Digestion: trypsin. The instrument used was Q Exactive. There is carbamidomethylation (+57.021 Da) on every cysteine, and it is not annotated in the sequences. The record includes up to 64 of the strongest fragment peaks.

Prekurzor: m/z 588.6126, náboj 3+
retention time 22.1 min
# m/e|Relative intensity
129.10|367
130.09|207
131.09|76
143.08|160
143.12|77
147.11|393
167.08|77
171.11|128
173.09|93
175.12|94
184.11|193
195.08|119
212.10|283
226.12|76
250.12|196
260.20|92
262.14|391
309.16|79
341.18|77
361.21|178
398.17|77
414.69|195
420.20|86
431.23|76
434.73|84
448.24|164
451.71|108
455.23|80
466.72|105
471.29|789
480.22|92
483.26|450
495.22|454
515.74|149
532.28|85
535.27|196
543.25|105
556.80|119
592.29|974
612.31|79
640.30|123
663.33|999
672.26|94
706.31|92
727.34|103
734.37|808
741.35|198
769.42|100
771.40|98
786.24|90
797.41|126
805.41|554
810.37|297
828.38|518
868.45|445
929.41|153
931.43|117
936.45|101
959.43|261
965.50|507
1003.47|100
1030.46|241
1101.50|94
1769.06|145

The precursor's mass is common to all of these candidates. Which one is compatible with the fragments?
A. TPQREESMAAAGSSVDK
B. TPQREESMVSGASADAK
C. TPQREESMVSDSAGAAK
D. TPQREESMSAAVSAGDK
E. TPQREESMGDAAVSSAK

The answer is A, TPQREESMAAAGSSVDK. b and y ions with a match: 19 for A, 9 for B, 9 for C, 10 for D and 9 for E.

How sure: 0.99
Ion assignments:
- 129.10: y1-H2O
- 130.09: y1-NH3
- 143.08: AA internal
- 147.11: y1
- 171.11: a2
- 226.12: PQ internal
- 262.14: y2
- 309.16: b3-H2O
- 361.21: y3
- 414.69: b7²⁺
- 448.24: y4
- 480.22: b8²⁺
- 515.74: b9²⁺
- 535.27: y5
- 543.25: QREE internal
- 592.29: y6
- 612.31: b5
- 640.30: PQREE internal
- 663.33: y7
- 727.34: PQREES internal
- 734.37: y8
- 741.35: b6
- 805.41: y9
- 810.37: b7-H2O
- 828.38: b7
- 931.43: a8
- 936.45: y10
- 959.43: b8
- 1030.46: b9
- 1101.50: b10
Likely interfering peptide: NPPPNADPNIK, 2+, precursor 588.80. Ions: b2 212.10, y2 260.20, y4 471.29, b7 706.31, y7 771.40, y8 868.45, y9 965.50